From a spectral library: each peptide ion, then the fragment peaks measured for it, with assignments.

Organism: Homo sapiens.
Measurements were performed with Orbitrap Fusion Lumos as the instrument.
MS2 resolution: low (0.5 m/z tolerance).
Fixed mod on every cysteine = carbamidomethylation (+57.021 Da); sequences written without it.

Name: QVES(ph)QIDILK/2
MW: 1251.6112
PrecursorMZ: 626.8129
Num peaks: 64
129.04 50 y_1-H2O+
130.15 7
147.18 10 y_1+
221.13 17
222.12 9
223.11 10
225.08 9
227.12 6
228.21 12 b_2+
240.14 6
295.14 9
296.09 8
297.13 12
357.26 7 b_3+
371.11 7
373.23 13 y_3+
442.33 13
486.24 6
513.61 9
515.47 6
519.61 6
528.34 13
529.12 11
533.86 8
540.22 9
541.45 6
542.45 9
546.16 6
549.68 6
553.18 6
554.08 6
555.31 18
556.51 9
561.18 17
562.19 7
563.23 8
569.15 19
570.34 6
572.86 6
577.05 12
578.05 100 parent-H3PO4++
579.29 6
582.25 6
585.34 9
587.55 6
588.41 6
589.17 6
590.92 7
593.61 9
594.34 11
595.06 7
599.49 7
608.13 6
609.08 14
610.01 7
617.61 12
618.47 13
713.56 7
782.48 8 b_7-H3PO4+
879.45 7 y_7-NH3+
927.51 13 y_8-H3PO4+
928.45 8 y_8-H3PO4+ 13C
1025.54 7 y_8+
1026.55 6
Confidence: fairly high, 85%
Also possible: VQES(ph)QIDILK (very low, 10%)

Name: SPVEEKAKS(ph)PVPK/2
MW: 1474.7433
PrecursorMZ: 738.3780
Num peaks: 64
122.04 21
127.14 13
129.07 49 y_1-H2O+
147.10 11 y_1+
169.08 9
185.16 8 b_2+
198.15 12
199.16 7
200.19 10
218.13 10
226.16 22 y_2-H2O+
244.17 61 y_2+
266.11 11 b_3-H2O+
284.16 9 b_3+
440.29 13 y_4+
509.29 9 y_5-H3PO4+
542.39 8 b_5+
547.74 9
583.10 8
590.53 8
596.96 23 y_10++
601.38 8
602.50 9
609.21 8
616.60 10
622.59 8
625.60 9
636.56 8
637.60 9 y_6-H3PO4+ or y_11-H2O++
639.70 7
640.66 8
646.06 13
655.37 9
656.40 8
660.31 8
661.38 8
663.67 8
665.00 10
666.03 8
669.04 8
670.34 10 b_6+
674.29 8
680.16 15
681.01 21
685.28 15
689.33 100 parent-H3PO4++
689.99 64
698.52 14
705.40 11
706.30 9
709.87 21
723.14 13
729.40 13 parent-H2O++
730.06 10
732.58 11
741.42 12 b_7+
800.55 7
830.51 10
869.54 10 b_8+
870.51 9
896.55 8
908.57 8
1094.75 8 y_10-H3PO4+
1134.74 13 b_11-H3PO4+
Confidence: high, 99%

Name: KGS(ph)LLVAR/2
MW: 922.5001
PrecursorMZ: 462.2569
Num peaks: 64
120.20 8
122.06 30
129.06 42
130.09 9
134.15 7
136.06 8
141.03 8
143.14 6
147.06 11
169.06 12 b_2-NH3+
171.15 6
175.12 20 y_1+
185.21 5
186.16 11 b_2+
187.12 6
199.28 6
226.20 6
227.21 7
240.22 6
246.09 10 y_2+
255.18 5 b_3-H3PO4+
272.17 7
297.09 7
341.11 12
343.16 8
345.20 9 y_3+
353.36 6
359.03 8
368.23 7 b_4-H3PO4+
391.34 8
396.00 9
398.18 6
402.31 5
404.12 5
404.93 37
409.23 7
412.59 7
413.51 100 parent-H3PO4++
422.17 7
423.06 7
424.08 6
425.84 6
429.26 12
430.12 8
434.23 6
437.40 6
444.28 8
445.19 7
452.36 6
453.57 12
458.35 12 y_4+
496.47 5
500.71 6
516.36 9
522.40 6
553.06 6
565.22 13
571.43 15 y_5+
572.36 6 y_5+ 13C
617.29 8
640.44 23 y_6-H3PO4+
641.44 10 y_6-H3PO4+ 13C
697.45 33 y_7-H3PO4+
698.44 14 y_7-H3PO4+ 13C
Confidence: high, 99%